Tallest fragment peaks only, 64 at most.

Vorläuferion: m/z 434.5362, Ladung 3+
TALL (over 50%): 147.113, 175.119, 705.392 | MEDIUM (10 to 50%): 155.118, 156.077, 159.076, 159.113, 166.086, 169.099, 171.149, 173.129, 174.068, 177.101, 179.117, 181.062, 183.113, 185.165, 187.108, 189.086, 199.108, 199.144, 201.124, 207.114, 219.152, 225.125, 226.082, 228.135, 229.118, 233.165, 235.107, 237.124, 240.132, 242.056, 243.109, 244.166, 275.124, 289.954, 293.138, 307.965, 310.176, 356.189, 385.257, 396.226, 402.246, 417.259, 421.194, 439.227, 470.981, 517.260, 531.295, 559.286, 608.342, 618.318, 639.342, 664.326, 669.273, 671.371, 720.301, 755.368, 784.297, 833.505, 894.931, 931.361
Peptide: ASVLFDTM(ox)QHH
Confidence in the match: 90%
PTMs: oxidation on M8
Elemental formula: C56H84N16O18S
Explained intensity: 16%
Source protein: Microtubule-associated protein 1B (MAP1B, P46821)
Residues: 1834-1844
Species: Homo sapiens
Termini: one end was not made by the enzyme
Order not shown by the fragments: A1-S2, V3-L4, T7-M8
Interpreted peaks: {"y_1": 156.08, "b_2": 159.08, "b_3-H2O": 240.13, "y_2-H2O": 275.12, "y_2": 293.14, "y_3": 421.19, "y_5": 669.27, "y_6-CH4SO": 720.30, "y_6": 784.30, "y_7": 931.36}

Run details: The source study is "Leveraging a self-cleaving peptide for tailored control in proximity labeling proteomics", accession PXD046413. Taxonomy: Homo sapiens. Recorded for this sample: material: cells; extract: streptavidin pull-down of biotinylated proteins. Protein cleavage by trypsin. Data acquired on Q Exactive HF. Charge deconvolution was applied to those fragments whose charge was readable.